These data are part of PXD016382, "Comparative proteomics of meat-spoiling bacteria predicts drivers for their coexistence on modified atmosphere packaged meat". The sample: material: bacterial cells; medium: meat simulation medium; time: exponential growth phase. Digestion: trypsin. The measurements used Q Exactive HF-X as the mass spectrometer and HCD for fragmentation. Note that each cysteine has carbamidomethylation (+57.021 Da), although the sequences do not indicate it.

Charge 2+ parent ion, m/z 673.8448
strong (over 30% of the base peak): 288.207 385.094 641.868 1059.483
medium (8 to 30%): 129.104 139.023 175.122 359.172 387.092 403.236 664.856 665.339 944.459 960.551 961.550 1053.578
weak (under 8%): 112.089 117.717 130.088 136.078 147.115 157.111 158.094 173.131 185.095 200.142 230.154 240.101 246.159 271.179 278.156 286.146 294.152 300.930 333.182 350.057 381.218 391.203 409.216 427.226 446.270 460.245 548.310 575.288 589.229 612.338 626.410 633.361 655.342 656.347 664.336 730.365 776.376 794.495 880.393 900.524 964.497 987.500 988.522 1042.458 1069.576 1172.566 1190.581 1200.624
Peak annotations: imm. R-NH3 = 112.089; y_1-H2O = 157.111; y_1-NH3 = 158.094; y_1 = 175.122; y_2-NH3 = 271.179; y_2 = 288.207; b_3 = 359.172; y_3 = 403.236; parent-NH3++ = 665.339; b_7 = 730.365; b_9 = 944.459; y_9 = 988.522; b_10-NH3 = 1042.458; b_10 = 1059.483; b_11 = 1172.566; y_11 = 1190.581
Best candidate: RSDVNASVDDLR
P(correct): 90%
Alternatives: none close
Precursor error: +12.2 ppm; Matched intensity: 43%; Bond coverage: 6 of 11; Protein match: Glycosyl hydrolase family 8 (CKN69_04595, A0A7Z8D0F1); Position in protein: 150-161; Precursor neutral mass: 1345.675 Da